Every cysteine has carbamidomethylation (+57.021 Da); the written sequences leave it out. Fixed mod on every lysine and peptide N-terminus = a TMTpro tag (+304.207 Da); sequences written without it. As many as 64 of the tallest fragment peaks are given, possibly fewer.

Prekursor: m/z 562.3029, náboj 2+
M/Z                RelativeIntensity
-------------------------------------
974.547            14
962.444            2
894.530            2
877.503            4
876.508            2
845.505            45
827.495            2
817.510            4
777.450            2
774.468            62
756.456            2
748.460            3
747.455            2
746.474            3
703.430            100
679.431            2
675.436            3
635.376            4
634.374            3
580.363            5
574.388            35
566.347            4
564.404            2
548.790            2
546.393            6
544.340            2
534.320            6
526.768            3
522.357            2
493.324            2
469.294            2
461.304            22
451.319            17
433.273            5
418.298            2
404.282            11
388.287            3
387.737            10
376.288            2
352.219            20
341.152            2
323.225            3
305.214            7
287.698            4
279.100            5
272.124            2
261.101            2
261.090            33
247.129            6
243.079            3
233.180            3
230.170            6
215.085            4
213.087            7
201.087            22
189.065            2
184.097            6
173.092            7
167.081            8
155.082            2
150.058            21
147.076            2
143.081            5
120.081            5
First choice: VGIEAAEM (99%)
Explained intensity: 69% | Protein match: RNA 3'-terminal phosphate cyclase (RtcA, Q9D7H3) | Residues: 273-280 | Observed mass: 1122.591 Da | Cleavage: one end was not made by the enzyme
Ions assigned: 143.081 [int. AA]; 150.058 [y1+]; 173.092 [int. EA-CO]; 201.087 [int. EA]; 261.090 [y2-H2O+]; 272.124 [int. EAA]; 279.100 [y2+]; 305.214 [intact tag]; 376.288 [a1+]; 404.282 [b1+]; 461.304 [b2+]; 546.393 [a3+]; 574.388 [b3+]; 675.436 [a4+]; 703.430 [b4+]; 746.474 [a5+]; 756.456 [b5-H2O+]; 774.468 [b5+]; 817.510 [a6+]; 827.495 [b6-H2O+]; 845.505 [b6+]; 974.547 [b7+]

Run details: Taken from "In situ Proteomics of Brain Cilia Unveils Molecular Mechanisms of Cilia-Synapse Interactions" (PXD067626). The biological material was derived from Mus musculus. Experimental condition: extract: streptavidin-enriched biotinylated proteins; fraction: fraction 1. The proteins had been digested by trypsin. The fragments were produced by HCD.